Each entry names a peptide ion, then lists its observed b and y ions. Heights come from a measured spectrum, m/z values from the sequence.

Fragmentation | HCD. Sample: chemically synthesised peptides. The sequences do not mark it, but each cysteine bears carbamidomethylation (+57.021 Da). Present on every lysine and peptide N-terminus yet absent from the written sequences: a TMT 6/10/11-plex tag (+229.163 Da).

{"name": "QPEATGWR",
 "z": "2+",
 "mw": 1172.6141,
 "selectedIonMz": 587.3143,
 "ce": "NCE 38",
 "mz": [175.119, 358.229, 361.198, 408.704, 418.220, 455.282, 519.267, 584.324, 590.305, 655.361, 719.347, 756.409, 813.430, 816.400, 999.510],
 "i": [42, 100, 3, 3, 4, 1, 4, 19, 26, 11, 3, 10, 21, 75, 6],
 "assignment": ["y1", "b1", "y2", "y7 2+", "y3", "b2", "y4", "b3", "y5", "b4", "y6", "b5", "b6", "y7", "b7"]}

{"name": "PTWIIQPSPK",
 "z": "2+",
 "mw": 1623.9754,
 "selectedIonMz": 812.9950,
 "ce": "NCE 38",
 "mz": [327.223, 376.276, 428.271, 473.328, 560.361, 614.350, 657.413, 727.434, 785.472, 840.518, 898.556, 968.577, 1011.640, 1152.661, 1197.719],
 "i": [2, 12, 35, 100, 14, 57, 84, 54, 8, 31, 12, 26, 5, 3, 2],
 "assignment": ["b1", "y1", "b2", "y2", "y3", "b3", "y4", "b4", "y5", "b5", "y6", "b6", "y7", "b8", "y8"]}

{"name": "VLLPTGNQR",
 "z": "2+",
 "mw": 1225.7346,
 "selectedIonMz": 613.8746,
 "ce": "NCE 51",
 "mz": [175.119, 303.178, 329.239, 417.220, 442.323, 474.242, 555.407, 575.290, 672.342, 785.426, 898.510],
 "i": [41, 7, 100, 2, 80, 6, 31, 3, 10, 2, 2],
 "assignment": ["y1", "y2", "b1", "y3", "b2", "y4", "b3", "y5", "y6", "y7", "y8"]}

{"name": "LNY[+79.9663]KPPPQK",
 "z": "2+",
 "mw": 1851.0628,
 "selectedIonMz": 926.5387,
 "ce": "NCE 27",
 "mz": [343.254, 376.276, 457.297, 504.334, 601.387, 698.440, 700.327, 738.904, 755.415, 795.493, 1057.585, 1154.638, 1476.802],
 "i": [11, 22, 5, 4, 12, 15, 6, 8, 16, 100, 55, 6, 5],
 "assignment": ["b1", "y1", "b2", "y2", "y3", "y4", "b3", "b8 2+", "y8 2+", "y5", "b4", "b5", "b8"]}

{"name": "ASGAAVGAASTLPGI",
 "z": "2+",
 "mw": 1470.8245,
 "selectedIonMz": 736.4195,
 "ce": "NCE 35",
 "mz": [189.123, 286.176, 301.207, 388.239, 399.260, 445.261, 516.298, 587.340, 686.403, 743.425, 814.462, 885.499, 972.531, 1073.579, 1186.663],
 "i": [4, 100, 3, 2, 4, 2, 9, 35, 33, 28, 22, 15, 8, 10, 4],
 "assignment": ["y2", "y3", "b1", "b2", "y4", "b3", "b4", "y6", "b6", "b7", "b8", "b9", "b10", "b11", "b12"]}